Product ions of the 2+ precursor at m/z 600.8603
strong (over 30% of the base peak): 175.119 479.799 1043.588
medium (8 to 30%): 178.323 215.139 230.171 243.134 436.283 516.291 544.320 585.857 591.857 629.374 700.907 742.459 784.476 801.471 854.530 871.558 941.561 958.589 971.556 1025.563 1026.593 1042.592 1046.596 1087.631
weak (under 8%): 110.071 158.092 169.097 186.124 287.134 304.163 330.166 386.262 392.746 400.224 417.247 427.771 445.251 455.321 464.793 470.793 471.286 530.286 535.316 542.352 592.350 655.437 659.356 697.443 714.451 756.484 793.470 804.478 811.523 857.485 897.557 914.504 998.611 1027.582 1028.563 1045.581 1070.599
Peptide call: IESPK(tmt)LER
How sure: 98%
Modified residues: a TMT 6/10/11-plex tag on K5
Monoisotopic mass: 1199.7077 Da
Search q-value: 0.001
Source protein: Heat shock protein 105 kDa (HSPH1, Q92598)
Residues: 807-814
Residues whose order the peaks leave open: P4-K5
Marked peaks: y1-NH3 (158.092), y1 (175.119), a2 (215.139), whole tag (230.171), b2 (243.134), y2-NH3 (287.134), y2 (304.163), b3 (330.166), b5 2+ (392.746), y3-NH3 (400.224), y3 (417.247), y5-NH3 2+ (427.771), y5 2+ (436.283), internal-PK(tmt) (455.321), y6-H2O 2+ (470.793), y6-NH3 2+ (471.286), y6 2+ (479.799), y7-H2O 2+ (535.316), internal-SPK(tmt) (542.352), y7 2+ (544.320), prec-H2O 2+ (591.857), prec-NH3 2+ (592.350), internal-SPK(tmt)L (655.437), internal-PK(tmt)LE (697.443), a5 (756.484), b5 (784.476), y5-NH3 (854.530), y5 (871.558), b6 (897.557), y6-NH3 (941.561), y6 (958.589), y7-NH3 (1070.599), y7 (1087.631)

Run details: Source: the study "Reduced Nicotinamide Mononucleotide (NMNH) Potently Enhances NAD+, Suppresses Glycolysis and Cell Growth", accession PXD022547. In terms of species, the sample is from Homo sapiens. Experimental condition: material: cultured cells. Protease used: trypsin. The fragmentation method was HCD, and the measurements were made on Orbitrap Fusion Lumos.